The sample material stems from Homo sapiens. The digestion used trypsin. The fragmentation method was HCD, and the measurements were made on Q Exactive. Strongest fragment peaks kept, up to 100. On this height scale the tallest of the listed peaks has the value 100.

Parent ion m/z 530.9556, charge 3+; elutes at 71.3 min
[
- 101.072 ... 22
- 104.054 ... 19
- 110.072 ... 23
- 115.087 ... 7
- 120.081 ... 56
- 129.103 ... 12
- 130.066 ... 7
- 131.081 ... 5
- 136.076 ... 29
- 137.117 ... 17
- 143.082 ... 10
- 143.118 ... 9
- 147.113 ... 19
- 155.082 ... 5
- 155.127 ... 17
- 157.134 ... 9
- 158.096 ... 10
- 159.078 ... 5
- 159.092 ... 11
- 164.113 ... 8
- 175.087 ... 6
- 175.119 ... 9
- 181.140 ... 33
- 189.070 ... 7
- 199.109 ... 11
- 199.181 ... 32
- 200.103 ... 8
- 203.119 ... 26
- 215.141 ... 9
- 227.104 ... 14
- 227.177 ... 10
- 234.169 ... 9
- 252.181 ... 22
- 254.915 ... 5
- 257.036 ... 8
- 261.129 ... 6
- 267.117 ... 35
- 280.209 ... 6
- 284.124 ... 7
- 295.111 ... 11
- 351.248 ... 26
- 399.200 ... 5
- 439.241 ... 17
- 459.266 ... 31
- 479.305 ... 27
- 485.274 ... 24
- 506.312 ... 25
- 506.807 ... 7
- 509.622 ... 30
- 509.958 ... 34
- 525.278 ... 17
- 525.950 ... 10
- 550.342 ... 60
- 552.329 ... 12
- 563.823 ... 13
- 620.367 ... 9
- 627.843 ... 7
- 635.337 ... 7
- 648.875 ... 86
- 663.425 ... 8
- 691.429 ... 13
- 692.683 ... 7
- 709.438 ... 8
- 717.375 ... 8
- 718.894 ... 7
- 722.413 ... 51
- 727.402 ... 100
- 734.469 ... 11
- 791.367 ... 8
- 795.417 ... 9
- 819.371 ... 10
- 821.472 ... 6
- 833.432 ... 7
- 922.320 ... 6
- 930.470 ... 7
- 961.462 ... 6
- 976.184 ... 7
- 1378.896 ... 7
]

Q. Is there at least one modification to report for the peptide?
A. Yes, as follows: oxidation on M1, a heavy SILAC label on R6 and a heavy SILAC label on R14.

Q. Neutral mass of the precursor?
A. 1589.845 Da, i.e. (m/z − 1.00728) × 3.

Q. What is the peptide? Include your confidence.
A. M[Oxidation]FGIDR[Label:13C(6)]DAIAQAVR[Label:13C(6)] 0.99

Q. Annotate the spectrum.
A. imm. Q at 101.07, imm. M at 104.05, imm. F at 120.08, y1-17 at 164.11, y1 at 181.14, a2 at 267.12, y2 at 280.21, b2 at 295.11, y3 at 351.25, y4 at 479.31, y9^2 at 506.31, precursor-64^3 at 509.62, precursor-64^3 13C at 509.96, precursor-17^3 at 525.28, y5 at 550.34, y10^2 at 563.82, y11^2 at 620.37, y12^2 at 648.88, y6 at 663.43, y13^2 at 722.41, y7 at 734.47

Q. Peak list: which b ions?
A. b2.

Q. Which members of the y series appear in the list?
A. y1, y2, y3, y4, y5, y6, y7, y9, y10, y11, y12 and y13.

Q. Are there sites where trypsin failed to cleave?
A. None present.